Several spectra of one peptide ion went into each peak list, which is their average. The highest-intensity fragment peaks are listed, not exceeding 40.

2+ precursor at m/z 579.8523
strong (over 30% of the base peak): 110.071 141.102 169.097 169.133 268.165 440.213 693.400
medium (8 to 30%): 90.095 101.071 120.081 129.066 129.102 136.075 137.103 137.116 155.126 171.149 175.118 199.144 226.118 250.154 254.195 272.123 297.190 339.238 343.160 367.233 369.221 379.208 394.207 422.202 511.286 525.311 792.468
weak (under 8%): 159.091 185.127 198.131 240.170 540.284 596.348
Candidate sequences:
1. APVVVPAGVDVK[Label:13C(6)15N(2)] (prob. 0.99)
PTMs: a heavy SILAC label on K12 | Calculated mass: 1157.6900 Da | Matched intensity: 70% | Cleavages seen: 9 of 11 | Species: Escherichia coli
Peak annotations: 155.126: y1, 254.195: y2, 369.221: y3, 525.311: y5, 596.348: y6, 693.400: y7, 792.468: y8, 169.097: b2, 268.165: b3, 367.233: b4, 137.116: y1-H2O, 250.154: b3-H2O, 141.102: a2, 240.170: a3, 339.238: a4, 101.071: internal AG-CO, 129.066: internal AG, 171.149: internal VV-CO, 199.144: internal VV, 226.118: internal PAG, 272.123: internal GVD, 343.160: internal AGVD, 440.213: internal PAGVD

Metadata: Source organism: Escherichia coli. MS2 fragmentation method: HCD.